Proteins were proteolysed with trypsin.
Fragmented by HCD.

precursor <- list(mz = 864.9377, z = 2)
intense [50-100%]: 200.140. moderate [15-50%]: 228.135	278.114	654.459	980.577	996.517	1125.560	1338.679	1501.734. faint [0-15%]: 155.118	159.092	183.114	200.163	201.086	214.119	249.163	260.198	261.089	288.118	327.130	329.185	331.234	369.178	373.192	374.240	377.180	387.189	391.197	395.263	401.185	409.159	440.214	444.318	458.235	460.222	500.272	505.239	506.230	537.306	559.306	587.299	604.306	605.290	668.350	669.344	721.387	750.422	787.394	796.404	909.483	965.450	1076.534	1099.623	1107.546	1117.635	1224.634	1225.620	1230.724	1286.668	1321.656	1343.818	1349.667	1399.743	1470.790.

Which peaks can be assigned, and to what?
260.198 is y(2) +IK; 374.240 is y(3) +N; 537.306 is y(4) +Y; 668.350 is y(5) +M; 796.404 is y(6) +Q; 909.483 is y(7) +L; 996.517 is y(8) +S; 1125.560 is y(9) +E; 1224.634 is y(10) +V; 1338.679 is y(11) +N; 1501.734 is y(12) +Y; 228.135 is b(2) +NI; 391.197 is b(3) +Y; 505.239 is b(4) +N; 604.306 is b(5) +V; 1107.546 is y(9)-H2O; 1321.656 is y(11)-NH3; 373.192 is b(3)-H2O; 200.140 is a(2); 214.119 is int(NV); 278.114 is int(YN); 329.185 is int(SLQ); 377.180 is int(YNV); 460.222 is int(SLQM)

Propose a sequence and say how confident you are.
NIYNVESLQMYNIK
Probability correct: 0.99
Other contenders: none found

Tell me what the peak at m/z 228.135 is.
Ion b(2) is the peak at m/z 228.135: the first 2 residues (NI), charge 1+.

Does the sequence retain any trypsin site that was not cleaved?
Zero.